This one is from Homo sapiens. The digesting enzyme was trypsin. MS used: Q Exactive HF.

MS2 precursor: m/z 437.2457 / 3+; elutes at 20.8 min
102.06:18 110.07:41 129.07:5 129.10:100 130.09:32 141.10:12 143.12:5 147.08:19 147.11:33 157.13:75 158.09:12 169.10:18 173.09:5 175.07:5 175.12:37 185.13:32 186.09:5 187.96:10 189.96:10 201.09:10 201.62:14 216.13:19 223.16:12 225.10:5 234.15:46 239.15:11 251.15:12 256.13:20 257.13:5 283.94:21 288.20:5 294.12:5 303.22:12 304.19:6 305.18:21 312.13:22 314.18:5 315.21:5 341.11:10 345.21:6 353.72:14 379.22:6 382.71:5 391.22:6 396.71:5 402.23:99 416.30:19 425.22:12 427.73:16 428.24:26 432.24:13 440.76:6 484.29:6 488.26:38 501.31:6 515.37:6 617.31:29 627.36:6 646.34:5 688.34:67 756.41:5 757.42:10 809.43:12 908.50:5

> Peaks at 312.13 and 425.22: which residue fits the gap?
Delta = 113.09; match: leucine or isoleucine (L/I) (residue mass 113.08).

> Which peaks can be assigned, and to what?
y1 at 147.11, y2 at 234.15, y3 at 305.18, y4 at 402.23, y4 2+ at 201.62, y5 at 501.31, y5 2+ at 251.15, y8 at 757.42, y8 2+ at 379.22, b2 at 175.07, b3 at 312.13, b4 at 425.22, b8 at 809.43, b9 at 908.50, y1-H2O at 129.10, y1-NH3 at 130.09, y2-H2O at 216.13, b3-H2O at 294.12, b8-NH3 2+ at 396.71, a2 at 147.08, int. PAS at 256.13, int. GQA at 257.13, int. KGQ at 314.18, immonium H at 110.07

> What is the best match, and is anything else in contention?
SSHLKGQAVPASK
Confidence: 99%

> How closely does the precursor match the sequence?
From the calculated m/z, 437.2456, an error of +0.2 ppm follows.

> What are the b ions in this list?
b2, b3, b4, b8 and b9.

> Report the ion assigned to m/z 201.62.
The peak at m/z 201.62 is y4 2+: the last 4 residues (PASK), charge 2+.

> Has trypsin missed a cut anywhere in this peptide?
Count: 1. Location: after K5.